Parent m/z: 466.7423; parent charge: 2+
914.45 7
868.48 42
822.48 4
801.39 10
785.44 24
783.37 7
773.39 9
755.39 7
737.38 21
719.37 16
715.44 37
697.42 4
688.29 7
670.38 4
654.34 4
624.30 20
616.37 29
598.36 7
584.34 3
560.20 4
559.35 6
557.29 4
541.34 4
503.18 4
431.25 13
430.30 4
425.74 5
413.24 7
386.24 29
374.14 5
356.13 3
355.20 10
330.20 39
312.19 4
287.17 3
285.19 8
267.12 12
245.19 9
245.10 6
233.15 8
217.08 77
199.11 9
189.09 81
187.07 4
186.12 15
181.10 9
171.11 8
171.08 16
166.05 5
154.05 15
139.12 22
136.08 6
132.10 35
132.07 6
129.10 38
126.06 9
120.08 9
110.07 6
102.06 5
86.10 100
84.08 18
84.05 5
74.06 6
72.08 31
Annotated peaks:
132.10	y1 +L
245.19	y2 +I
430.30	y4 +GK
559.35	y5 +E
785.44	y7 +PE
245.10	b2 +M[Oxidation]P
374.14	b3 +E
503.18	b4 +E
560.20	b5 +G
688.29	b6 +K
801.39	b7 +I
541.34	y5-18
670.38	y6-18
181.10	b2-64
356.13	b3-18
624.30	b6-64
737.38	b7-64
783.37	b7-18
773.39	a7
654.34	int PEEGKI
84.05	immonium E-18
84.08	immonium K-17
86.10	immonium L/I
102.06	immonium E
Proposed peptide: M[Oxidation]PEEGKIL - 99%
Modified residues: oxidation on M1; Calculated monoisotopic mass: 931.4685 Da; Backbone bonds with an ion: 7 of 7; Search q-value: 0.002; From protein: Mediator of RNA polymerase II transcription subunit 24 (MED24, O75448); Protein positions: 533-540; Protein's organism: Homo sapiens; Measured neutral mass: 931.470 Da
Apparently also in the isolation window: SEVGKTPTL (2+, m/z 466.26): b2 217.08, y2 233.15, y3 330.20, y4 431.25, y6 616.37, y7 715.44

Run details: The sample material stems from Homo sapiens. The sample: extract: MHC class I immunoprecipitated peptides. Keep in mind that nobody digested this sample with a protease before measuring it. The mass spectrometer used for acquisition was orbitrap.